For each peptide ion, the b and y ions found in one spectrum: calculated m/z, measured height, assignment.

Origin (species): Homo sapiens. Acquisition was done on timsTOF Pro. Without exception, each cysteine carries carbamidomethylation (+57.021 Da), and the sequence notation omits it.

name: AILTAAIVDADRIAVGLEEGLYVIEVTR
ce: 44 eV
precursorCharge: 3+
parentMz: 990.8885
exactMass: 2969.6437
ms2:
  - [375.2350, 62, "y3"]
  - [470.2973, 90, "b5"]
  - [504.2776, 100, "y4"]
  - [617.3617, 18, "y5"]
  - [716.4301, 20, "y6"]
  - [879.4935, 32, "y7"]
  - [1215.6655, 95, "y22 2+"]

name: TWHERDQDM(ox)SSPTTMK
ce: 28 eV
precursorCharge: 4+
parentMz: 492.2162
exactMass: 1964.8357
ms2:
  - [379.2010, 65, "y3"]
  - [480.2487, 99, "y4"]
  - [534.7283, 100, "b8 2+"]
  - [554.2358, 74, "b4"]
  - [577.3014, 50, "y5"]
  - [664.3334, 50, "y6"]
  - [710.3369, 26, "b5"]
  - [825.3638, 32, "b6"]
  - [1068.4493, 60, "b8"]

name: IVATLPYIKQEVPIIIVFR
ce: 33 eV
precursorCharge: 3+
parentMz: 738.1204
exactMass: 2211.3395
ms2:
  - [284.1969, 32, "b3"]
  - [322.1874, 28, "y2"]
  - [324.2156, 55, "y5 2+"]
  - [385.2445, 52, "b4"]
  - [421.2558, 38, "y3"]
  - [429.2840, 52, "y7 2+"]
  - [478.8182, 52, "y8 2+"]
  - [498.3286, 97, "b5"]
  - [500.3155, 49, "b9 2+"]
  - [534.3398, 55, "y4"]
  - [607.3688, 17, "y10 2+"]
  - [628.8661, 57, "b11 2+"]
  - [647.4239, 81, "y5"]
  - [671.4163, 41, "y11 2+"]
  - [678.4003, 29, "b12 2+"]
  - [726.9267, 39, "b13 2+"]
  - [727.9583, 45, "y12 2+"]
  - [758.4447, 31, "b7"]
  - [760.5080, 74, "y6"]
  - [809.4900, 33, "y13 2+"]
  - [840.0107, 26, "b15 2+"]
  - [857.5607, 100, "y7"]
  - [858.0164, 84, "y14 2+"]
  - [871.5287, 25, "b8"]
  - [914.5584, 26, "y15 2+"]
  - [956.6292, 22, "y8"]
  - [965.0822, 62, "y16 2+"]
  - [999.6237, 28, "b9"]
  - [1000.6008, 43, "y17 2+"]
  - [1050.1350, 50, "y18 2+"]
  - [1085.6718, 26, "y9"]
  - [1127.6823, 13, "b10"]
  - [1213.7303, 5, "y10"]
  - [1256.7249, 18, "b11"]
  - [1341.8253, 19, "y11"]
  - [1355.7933, 18, "b12"]
  - [1454.9093, 8, "y12"]

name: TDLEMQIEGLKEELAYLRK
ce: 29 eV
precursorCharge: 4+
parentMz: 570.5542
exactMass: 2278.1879
ms2:
  - [217.0819, 98, "b2"]
  - [330.1660, 100, "b3"]
  - [459.2086, 61, "b4"]
  - [575.3350, 81, "y9 2+"]
  - [579.3613, 89, "y4"]
  - [650.3984, 47, "y5"]
  - [763.4825, 29, "y6"]
  - [781.4510, 67, "y13 2+"]
  - [815.4056, 54, "b14 2+"]
  - [831.3917, 62, "b7"]
  - [892.5251, 74, "y7"]
  - [1021.5677, 55, "y8"]

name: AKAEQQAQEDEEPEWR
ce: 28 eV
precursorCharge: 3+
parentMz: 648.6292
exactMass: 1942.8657
ms2:
  - [200.1394, 24, "b2"]
  - [294.1505, 26, "y4 2+"]
  - [361.1983, 59, "y2"]
  - [364.1903, 37, "b7 2+"]
  - [400.2191, 22, "b4"]
  - [423.1931, 42, "y6 2+"]
  - [428.2196, 53, "b8 2+"]
  - [480.7065, 11, "y7 2+"]
  - [490.2408, 22, "y3"]
  - [492.7409, 4, "b9 2+"]
  - [528.2776, 26, "b5"]
  - [550.2543, 37, "b10 2+"]
  - [587.2936, 100, "y4"]
  - [609.2571, 20, "y9 2+"]
  - [614.7756, 34, "b11 2+"]
  - [656.3362, 28, "b6"]
  - [679.2969, 43, "b12 2+"]
  - [716.3362, 38, "y5"]
  - [727.3734, 23, "b7"]
  - [792.3446, 32, "b14 2+"]
  - [845.3788, 32, "y6"]
  - [855.4319, 21, "b8"]
  - [960.4058, 39, "y7"]
  - [984.4745, 10, "b9"]
  - [1089.4484, 44, "y8"]
  - [1099.5015, 22, "b10"]
  - [1217.5070, 26, "y9"]

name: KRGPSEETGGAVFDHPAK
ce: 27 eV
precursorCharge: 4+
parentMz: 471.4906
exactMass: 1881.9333
ms2:
  - [285.2033, 59, "b2"]
  - [443.2249, 95, "b8 2+"]
  - [452.2616, 29, "y4"]
  - [471.2456, 100, "y9 2+"]
  - [471.7356, 100, "b9 2+"]
  - [499.7563, 62, "y10 2+"]
  - [500.2463, 68, "b10 2+"]
  - [526.3096, 48, "b5"]
  - [535.7649, 96, "b11 2+"]
  - [567.2885, 46, "y5"]
  - [655.3522, 49, "b6"]
  - [714.3569, 75, "y6"]
  - [716.3468, 50, "b14 2+"]
  - [784.3948, 71, "b7"]
  - [813.4254, 50, "y7"]
  - [998.5054, 46, "y10"]
  - [999.4854, 18, "b10"]

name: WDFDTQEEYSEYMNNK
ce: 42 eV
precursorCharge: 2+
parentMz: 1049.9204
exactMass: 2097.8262
ms2:
  - [302.1135, 84, "b2"]
  - [375.1987, 96, "y3"]
  - [449.1819, 62, "b3"]
  - [506.2391, 100, "y4"]
  - [564.2089, 73, "b4"]
  - [665.2566, 56, "b5"]
  - [669.3025, 76, "y5"]
  - [793.3151, 58, "b6"]
  - [798.3451, 71, "y6"]
  - [885.3771, 34, "y7"]
  - [922.3577, 10, "b7"]
  - [1048.4404, 23, "y8"]
  - [1051.4004, 18, "b8"]
  - [1177.4830, 36, "y9"]
  - [1306.5256, 27, "y10"]

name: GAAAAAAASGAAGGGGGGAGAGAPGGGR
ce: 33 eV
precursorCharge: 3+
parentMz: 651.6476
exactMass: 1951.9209
ms2:
  - [413.2143, 84, "b6"]
  - [443.2361, 100, "y5"]
  - [484.2514, 86, "b7"]
  - [514.2732, 49, "y6"]
  - [555.2885, 49, "b8"]
  - [571.2947, 76, "y7"]
  - [642.3206, 25, "b9"]
  - [642.3318, 73, "y8"]
  - [699.3420, 76, "b10"]
  - [699.3533, 65, "y9"]
  - [770.3792, 31, "b11"]
  - [770.3904, 65, "y10"]
  - [806.3828, 70, "y23 2+"]
  - [827.4119, 54, "y11"]
  - [841.4163, 20, "b12"]
  - [884.4333, 60, "y12"]
  - [941.4548, 59, "y13"]
  - [1112.5192, 16, "y16"]
  - [1183.5450, 62, "b18"]
  - [1183.5563, 50, "y17"]

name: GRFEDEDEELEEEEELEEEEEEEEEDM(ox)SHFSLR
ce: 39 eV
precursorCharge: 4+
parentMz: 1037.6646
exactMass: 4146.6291
ms2:
  - [375.2350, 48, "y3"]
  - [504.7320, 56, "y8 2+"]
  - [605.2678, 70, "b5"]
  - [610.7570, 100, "b10 2+"]
  - [675.2782, 55, "b11 2+"]
  - [734.3104, 50, "b6"]
  - [739.7995, 57, "b12 2+"]
  - [804.3208, 46, "b13 2+"]
  - [827.3385, 64, "y13 2+"]
  - [849.3373, 54, "b7"]
  - [868.8421, 40, "b14 2+"]
  - [891.8598, 100, "y14 2+"]
  - [933.3634, 46, "b15 2+"]
  - [956.3811, 48, "y15 2+"]
  - [978.3799, 16, "b8"]
  - [1020.9024, 46, "y16 2+"]
  - [1085.4237, 15, "y17 2+"]
  - [1107.4225, 40, "b9"]
  - [1118.9480, 54, "b18 2+"]
  - [1141.9657, 60, "y18 2+"]
  - [1206.4871, 42, "y19 2+"]
  - [1271.0083, 68, "y20 2+"]
  - [1335.5295, 55, "y21 2+"]

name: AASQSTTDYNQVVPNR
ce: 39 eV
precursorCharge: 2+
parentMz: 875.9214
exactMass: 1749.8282
ms2:
  - [289.1619, 52, "y2"]
  - [358.1721, 27, "b4"]
  - [386.2146, 100, "y3"]
  - [445.2041, 38, "b5"]
  - [485.2831, 94, "y4"]
  - [546.2518, 32, "b6"]
  - [584.3515, 42, "y5"]
  - [712.4100, 55, "y6"]
  - [762.3264, 35, "b8"]
  - [826.4530, 29, "y7"]
  - [989.5163, 49, "y8"]
  - [1104.5432, 17, "y9"]
  - [1167.4913, 14, "b11"]
  - [1205.5909, 47, "y10"]
  - [1266.5597, 40, "b12"]
  - [1365.6281, 26, "b13"]

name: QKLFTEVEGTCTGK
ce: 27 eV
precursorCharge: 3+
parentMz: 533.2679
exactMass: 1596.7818
ms2:
  - [305.1819, 23, "y3"]
  - [370.2449, 28, "b3"]
  - [374.2054, 15, "b6 2+"]
  - [423.7396, 15, "b7 2+"]
  - [426.2000, 26, "y8 2+"]
  - [465.2126, 18, "y4"]
  - [488.2609, 9, "b8 2+"]
  - [516.7717, 16, "b9 2+"]
  - [517.3133, 9, "b4"]
  - [566.2603, 14, "y5"]
  - [618.3610, 11, "b5"]
  - [623.2817, 100, "y6"]
  - [747.4036, 22, "b6"]
  - [752.3243, 61, "y7"]
  - [846.4720, 13, "b7"]
  - [851.3928, 26, "y8"]
  - [980.4354, 9, "y9"]
  - [1032.5360, 4, "b9"]
  - [1081.4830, 12, "y10"]

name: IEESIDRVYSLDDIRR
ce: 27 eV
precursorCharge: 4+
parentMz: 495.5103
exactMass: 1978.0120
ms2:
  - [222.6557, 54, "y3 2+"]
  - [280.1692, 55, "y4 2+"]
  - [372.1765, 50, "b3"]
  - [394.2247, 26, "y6 2+"]
  - [444.3041, 49, "y3"]
  - [519.2723, 100, "y8 2+"]
  - [553.2798, 42, "b9 2+"]
  - [559.3311, 44, "y4"]
  - [568.8066, 61, "y9 2+"]
  - [674.3580, 23, "y5"]
  - [804.4286, 56, "y13 2+"]
  - [874.4741, 31, "y7"]
  - [1037.5375, 19, "y8"]
  - [1105.5524, 10, "b9"]
  - [1520.8180, 4, "y12"]

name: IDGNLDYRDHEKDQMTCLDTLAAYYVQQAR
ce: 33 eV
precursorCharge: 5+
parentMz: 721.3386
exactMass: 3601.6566
ms2:
  - [374.2146, 33, "y3"]
  - [382.7061, 50, "y6 2+"]
  - [400.1827, 56, "b4"]
  - [464.2378, 30, "y7 2+"]
  - [502.2732, 100, "y4"]
  - [601.3416, 65, "y5"]
  - [628.2937, 14, "b6"]
  - [764.4050, 52, "y6"]
  - [791.3570, 32, "b7"]
  - [915.9074, 53, "b15 2+"]
  - [927.4683, 90, "y7"]
  - [998.5054, 39, "y8"]
  - [1046.4465, 48, "b17 2+"]
  - [1062.4851, 24, "b9"]
  - [1069.5425, 12, "y9"]

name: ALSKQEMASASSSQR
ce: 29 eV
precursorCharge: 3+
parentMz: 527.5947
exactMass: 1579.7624
ms2:
  - [527.2351, 100, "y10 2+"]
  - [564.2736, 46, "y5"]
  - [635.3107, 76, "y6"]
  - [657.3566, 64, "b6"]
  - [722.3428, 15, "y7"]
  - [793.3799, 65, "y8"]